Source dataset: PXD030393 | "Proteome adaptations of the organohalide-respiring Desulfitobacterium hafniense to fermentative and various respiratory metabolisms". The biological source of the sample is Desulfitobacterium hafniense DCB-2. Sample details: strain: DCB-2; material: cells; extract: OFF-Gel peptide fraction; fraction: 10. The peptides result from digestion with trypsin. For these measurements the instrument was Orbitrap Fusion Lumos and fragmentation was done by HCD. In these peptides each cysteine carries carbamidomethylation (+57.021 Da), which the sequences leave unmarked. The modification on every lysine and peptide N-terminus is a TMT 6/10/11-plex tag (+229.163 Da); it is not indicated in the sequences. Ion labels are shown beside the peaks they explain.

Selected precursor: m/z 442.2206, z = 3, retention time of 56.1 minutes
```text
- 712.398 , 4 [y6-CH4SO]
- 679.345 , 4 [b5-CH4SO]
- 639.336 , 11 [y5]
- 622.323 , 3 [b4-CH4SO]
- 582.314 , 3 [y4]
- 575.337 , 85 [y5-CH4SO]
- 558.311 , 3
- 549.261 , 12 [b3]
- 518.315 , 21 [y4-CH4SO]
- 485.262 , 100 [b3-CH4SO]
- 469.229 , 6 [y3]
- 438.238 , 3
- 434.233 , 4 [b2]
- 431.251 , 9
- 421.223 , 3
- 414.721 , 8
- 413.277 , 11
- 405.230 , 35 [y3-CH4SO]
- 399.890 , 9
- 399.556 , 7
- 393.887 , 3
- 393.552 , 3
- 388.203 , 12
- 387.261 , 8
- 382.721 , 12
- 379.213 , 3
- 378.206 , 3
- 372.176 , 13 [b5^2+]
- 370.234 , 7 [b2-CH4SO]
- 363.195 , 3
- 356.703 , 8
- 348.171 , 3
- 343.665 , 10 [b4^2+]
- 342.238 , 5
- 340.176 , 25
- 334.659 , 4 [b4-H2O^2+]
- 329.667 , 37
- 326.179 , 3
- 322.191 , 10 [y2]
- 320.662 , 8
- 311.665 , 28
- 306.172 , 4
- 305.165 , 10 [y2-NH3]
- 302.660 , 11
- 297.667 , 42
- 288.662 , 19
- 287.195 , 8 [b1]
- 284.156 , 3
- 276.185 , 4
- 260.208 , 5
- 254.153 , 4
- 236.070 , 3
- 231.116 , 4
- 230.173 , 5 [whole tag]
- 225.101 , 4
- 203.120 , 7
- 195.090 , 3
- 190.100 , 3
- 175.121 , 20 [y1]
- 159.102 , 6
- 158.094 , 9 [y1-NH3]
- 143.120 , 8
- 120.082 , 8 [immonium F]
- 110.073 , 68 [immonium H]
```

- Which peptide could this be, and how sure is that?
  {"GM[+15.9949]DHGIM[+15.9949]FR": "99%"}

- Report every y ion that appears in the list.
  y1, y2, y3, y4 and y5.

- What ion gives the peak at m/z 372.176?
  That's b5^2+ at m/z 372.176, in other words the first 5 residues (GMDHG), charge 2+.